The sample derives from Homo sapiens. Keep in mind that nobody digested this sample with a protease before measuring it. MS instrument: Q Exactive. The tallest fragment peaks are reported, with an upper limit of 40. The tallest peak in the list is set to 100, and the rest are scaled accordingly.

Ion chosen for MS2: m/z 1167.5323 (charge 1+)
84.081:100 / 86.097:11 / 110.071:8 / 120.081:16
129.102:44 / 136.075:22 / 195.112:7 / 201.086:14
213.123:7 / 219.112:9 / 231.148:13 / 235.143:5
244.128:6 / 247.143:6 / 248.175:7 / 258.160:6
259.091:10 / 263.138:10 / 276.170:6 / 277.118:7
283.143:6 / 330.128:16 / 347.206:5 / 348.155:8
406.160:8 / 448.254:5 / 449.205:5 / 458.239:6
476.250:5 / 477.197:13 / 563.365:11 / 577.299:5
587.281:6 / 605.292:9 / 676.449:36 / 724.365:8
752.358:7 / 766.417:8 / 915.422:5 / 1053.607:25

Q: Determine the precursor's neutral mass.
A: From (m/z − 1.00728) × 1 we get 1166.525 Da.

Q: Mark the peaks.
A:
276.170  b2+
347.206  b3+
476.250  b4+
605.292  b5+
752.358  b6+
915.422  b7+
458.239  b4-H2O+
587.281  b5-H2O+
248.175  a2+
448.254  a4+
577.299  a5+
724.365  a6+
84.081  K-NH3 immonium
120.081  F immonium
136.075  Y immonium

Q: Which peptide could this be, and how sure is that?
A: KFAEEFYSF, firm, 99%

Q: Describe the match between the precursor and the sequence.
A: Calculation gives m/z 1167.5357, hence an error of -2.9 ppm.

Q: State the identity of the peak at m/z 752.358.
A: Assignment for m/z 752.358: b6+, i.e. the first 6 residues (KFAEEF), charge 1+.

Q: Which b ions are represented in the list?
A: b2, b3, b4, b5, b6 and b7.

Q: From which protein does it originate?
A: Cell division cycle-associated 7-like protein (CDCA7L, Q96GN5), residues 292 to 300.